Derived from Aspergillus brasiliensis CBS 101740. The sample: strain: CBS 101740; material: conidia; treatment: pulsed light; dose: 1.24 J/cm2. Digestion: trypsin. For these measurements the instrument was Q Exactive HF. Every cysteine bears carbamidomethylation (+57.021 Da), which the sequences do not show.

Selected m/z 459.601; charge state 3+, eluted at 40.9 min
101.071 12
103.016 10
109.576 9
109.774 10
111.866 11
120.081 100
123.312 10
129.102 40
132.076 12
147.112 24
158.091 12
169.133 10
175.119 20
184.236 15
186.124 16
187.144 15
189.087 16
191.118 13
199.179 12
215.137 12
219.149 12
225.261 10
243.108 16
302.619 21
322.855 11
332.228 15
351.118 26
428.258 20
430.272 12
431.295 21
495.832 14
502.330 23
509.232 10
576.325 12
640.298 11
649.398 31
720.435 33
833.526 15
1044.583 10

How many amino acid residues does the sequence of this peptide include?
Number of residues: 13.

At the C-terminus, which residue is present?
Lysine, i.e. K.

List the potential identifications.
* NQSTIIAFAVGKK [0.99]

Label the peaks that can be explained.
120.08  imm F
129.10  y1-18
720.44  y7
649.40  y6
147.11  y1
502.33  y5
431.30  y4
243.11  b2
833.53  y8
332.23  y3
101.07  imm Q